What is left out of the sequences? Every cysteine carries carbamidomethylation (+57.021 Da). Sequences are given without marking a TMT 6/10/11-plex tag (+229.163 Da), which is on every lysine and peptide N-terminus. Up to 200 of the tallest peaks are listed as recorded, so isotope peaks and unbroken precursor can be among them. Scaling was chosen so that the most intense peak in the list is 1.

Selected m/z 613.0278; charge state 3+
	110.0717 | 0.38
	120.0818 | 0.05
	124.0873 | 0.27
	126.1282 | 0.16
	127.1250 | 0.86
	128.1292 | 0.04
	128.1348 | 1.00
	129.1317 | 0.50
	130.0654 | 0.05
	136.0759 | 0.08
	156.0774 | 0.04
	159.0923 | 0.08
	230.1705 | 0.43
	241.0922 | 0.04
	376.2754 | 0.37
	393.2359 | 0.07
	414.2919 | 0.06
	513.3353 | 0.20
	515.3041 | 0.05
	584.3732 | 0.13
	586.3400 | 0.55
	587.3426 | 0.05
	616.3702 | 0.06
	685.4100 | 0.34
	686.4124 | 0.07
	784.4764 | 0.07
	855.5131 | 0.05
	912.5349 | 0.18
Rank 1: AIGDVVAGPMLAHK
Conf.: confident
Mods: only the fixed ones; Formula: C77[13C]8H143N19[15N]2O21S; Calculated mass: 1836.0697 Da; Bond coverage: 9 of 13; Protein's organism: Danio rerio; Cleavage: one end was not made by the enzyme; Residues the ladder does not order: A1-I2, G3-D4, P9-L11
Ions assigned: 376.2754 y_1, 513.3353 y_2, 584.3732 y_3, 414.2919 b_2, 586.3400 b_4, 685.4100 b_5, 784.4764 b_6, 855.5131 b_7, 912.5349 b_8, 110.0717 imm H, 230.1705 tag ion, 126.1282 reporter ion, 127.1250 reporter ion, 128.1292 reporter ion, 128.1348 reporter ion, 129.1317 reporter ion, 587.3426 b_4 isotope, 686.4124 b_5 isotope

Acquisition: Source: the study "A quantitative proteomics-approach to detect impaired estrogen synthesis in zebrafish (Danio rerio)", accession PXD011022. Sample species: Danio rerio. Sample conditions: material: liver; time: 21 days exposure. Digested with trypsin. Note that the instrument was Q Exactive.